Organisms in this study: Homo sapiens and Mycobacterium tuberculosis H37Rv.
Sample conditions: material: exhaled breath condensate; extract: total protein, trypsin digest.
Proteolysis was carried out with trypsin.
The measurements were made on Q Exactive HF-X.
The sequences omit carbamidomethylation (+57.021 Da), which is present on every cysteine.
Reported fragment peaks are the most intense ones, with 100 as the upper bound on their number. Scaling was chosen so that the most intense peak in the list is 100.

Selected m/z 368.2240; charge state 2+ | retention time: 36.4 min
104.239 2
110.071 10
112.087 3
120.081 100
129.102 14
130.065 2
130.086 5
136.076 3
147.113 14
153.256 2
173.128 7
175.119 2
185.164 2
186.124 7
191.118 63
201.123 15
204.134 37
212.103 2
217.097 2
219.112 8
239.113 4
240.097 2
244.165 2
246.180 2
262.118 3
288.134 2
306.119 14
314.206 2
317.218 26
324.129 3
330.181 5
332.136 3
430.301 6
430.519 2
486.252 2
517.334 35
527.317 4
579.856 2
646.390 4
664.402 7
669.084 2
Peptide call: AFSLLGK
Probability: 0.99
Calculated monoisotopic mass: 734.4327 Da | Error: +1.0 ppm | Matched intensity: 82% | Bond coverage: 6 of 6 | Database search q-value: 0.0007 | Neutral mass: 734.433 Da | Peptide ends: one end was not made by the enzyme
Peak assignments: 120.081 [Imm-F] | 191.118 [a2+] | 204.134 [y2+] | 517.334 [y5+] | 317.218 [y3+] | 201.123 [int SL] | 129.102 [y1-H2O+] | 147.113 [y1+] | 219.112 [b2+] | 664.402 [y6+] | 186.124 [y2-H2O+] | 173.128 [int SL-CO] | 430.301 [y4+] | 130.086 [y1-NH3+] | 646.390 [y6-H2O+] | 288.134 [b3-H2O+] | 314.206 [int SLL]